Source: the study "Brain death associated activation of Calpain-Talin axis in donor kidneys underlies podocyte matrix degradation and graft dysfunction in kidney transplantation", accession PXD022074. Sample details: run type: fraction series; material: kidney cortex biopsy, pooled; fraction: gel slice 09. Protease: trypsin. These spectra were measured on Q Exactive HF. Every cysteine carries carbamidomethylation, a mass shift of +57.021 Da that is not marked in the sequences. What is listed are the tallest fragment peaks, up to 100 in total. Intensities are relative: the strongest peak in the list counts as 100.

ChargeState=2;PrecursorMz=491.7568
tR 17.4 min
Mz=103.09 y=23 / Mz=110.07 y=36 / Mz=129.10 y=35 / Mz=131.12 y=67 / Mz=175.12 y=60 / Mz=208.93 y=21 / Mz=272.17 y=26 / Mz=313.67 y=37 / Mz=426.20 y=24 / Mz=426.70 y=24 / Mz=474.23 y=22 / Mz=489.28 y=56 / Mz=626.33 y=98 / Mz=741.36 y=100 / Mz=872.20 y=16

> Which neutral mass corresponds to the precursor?
A neutral mass of 981.499 Da follows from (m/z − 1.00728) × 2.

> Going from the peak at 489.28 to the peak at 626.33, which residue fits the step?
Observed 137.05, residue mass 137.06, matched to histidine (H).

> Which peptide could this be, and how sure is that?
LQDHGKER
Confidence in the match: 98%
Close rivals: -

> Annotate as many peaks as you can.
imm. H at 110.07, y1 at 175.12, y5^2+ at 313.67, y7-18^2+ at 426.20, y7-17^2+ at 426.70, y4 at 489.28, y5 at 626.33, y6 at 741.36